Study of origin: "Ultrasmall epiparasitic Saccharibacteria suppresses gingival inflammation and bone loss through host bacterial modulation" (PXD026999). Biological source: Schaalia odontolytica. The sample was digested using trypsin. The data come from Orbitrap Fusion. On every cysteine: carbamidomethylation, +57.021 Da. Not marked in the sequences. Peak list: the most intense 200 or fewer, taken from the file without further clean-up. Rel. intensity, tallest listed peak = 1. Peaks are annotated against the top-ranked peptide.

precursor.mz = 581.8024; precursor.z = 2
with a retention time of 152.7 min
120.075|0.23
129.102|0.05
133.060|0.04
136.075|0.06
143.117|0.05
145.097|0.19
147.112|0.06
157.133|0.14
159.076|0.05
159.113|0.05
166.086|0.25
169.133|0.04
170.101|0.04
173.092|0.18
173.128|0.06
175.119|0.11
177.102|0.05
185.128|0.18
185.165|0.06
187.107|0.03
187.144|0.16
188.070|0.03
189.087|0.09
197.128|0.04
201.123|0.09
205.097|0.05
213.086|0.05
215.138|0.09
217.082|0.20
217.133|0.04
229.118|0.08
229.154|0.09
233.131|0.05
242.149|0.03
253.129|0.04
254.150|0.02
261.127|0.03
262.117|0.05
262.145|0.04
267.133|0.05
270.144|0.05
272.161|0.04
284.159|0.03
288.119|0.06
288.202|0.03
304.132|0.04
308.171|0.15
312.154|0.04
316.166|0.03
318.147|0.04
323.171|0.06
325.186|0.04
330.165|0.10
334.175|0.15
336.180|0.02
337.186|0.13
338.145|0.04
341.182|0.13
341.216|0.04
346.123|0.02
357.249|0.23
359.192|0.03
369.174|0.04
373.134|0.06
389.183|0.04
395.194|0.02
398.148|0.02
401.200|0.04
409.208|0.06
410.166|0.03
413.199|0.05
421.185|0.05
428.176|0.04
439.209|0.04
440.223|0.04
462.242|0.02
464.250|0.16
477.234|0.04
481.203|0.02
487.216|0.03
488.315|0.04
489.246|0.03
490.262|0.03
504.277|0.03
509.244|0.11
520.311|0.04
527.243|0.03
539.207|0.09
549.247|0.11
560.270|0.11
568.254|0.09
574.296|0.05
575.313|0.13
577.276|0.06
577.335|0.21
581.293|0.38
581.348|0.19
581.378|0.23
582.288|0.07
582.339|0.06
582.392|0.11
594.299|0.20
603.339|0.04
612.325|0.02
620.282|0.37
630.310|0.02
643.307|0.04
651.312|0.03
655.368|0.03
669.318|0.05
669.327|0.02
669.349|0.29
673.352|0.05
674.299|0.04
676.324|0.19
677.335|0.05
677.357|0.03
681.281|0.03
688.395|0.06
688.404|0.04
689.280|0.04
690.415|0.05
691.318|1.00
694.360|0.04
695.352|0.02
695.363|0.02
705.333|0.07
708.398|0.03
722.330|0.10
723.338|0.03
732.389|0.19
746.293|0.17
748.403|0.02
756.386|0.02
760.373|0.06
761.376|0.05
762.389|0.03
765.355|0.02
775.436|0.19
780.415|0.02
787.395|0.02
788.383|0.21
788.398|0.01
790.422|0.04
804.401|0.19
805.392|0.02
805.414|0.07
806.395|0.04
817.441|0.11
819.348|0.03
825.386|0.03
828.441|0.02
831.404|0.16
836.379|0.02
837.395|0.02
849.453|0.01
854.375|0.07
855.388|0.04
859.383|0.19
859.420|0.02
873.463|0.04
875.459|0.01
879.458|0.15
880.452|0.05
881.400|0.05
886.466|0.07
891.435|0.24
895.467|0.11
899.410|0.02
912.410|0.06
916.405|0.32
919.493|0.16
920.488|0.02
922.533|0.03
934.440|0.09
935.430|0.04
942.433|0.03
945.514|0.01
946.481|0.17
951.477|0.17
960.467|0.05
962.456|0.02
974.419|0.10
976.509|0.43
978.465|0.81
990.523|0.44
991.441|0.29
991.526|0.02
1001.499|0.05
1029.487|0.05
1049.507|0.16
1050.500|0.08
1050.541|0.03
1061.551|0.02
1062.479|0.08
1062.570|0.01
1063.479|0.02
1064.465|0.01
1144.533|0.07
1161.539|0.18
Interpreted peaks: 175.119: y1 +R | 421.185: y3 +MD | 549.247: y4 +Q | 620.282: y5 +A | 691.318: y6 +A | 804.401: y7 +I | 891.435: y8 +S | 978.465: y9 +S | 1049.507: y10 +A | 185.128: b2 +LA | 272.161: b3 +S | 359.192: b4 +S | 254.150: b3-H2O | 341.182: b4-H2O | 157.133: a2
What it could be:
* LASSIAAQMDR | very likely
Calculated monoisotopic mass: 1161.5812 Da
Backbone bonds with an ion: 9 of 10
Order not shown by the fragments: M9-D10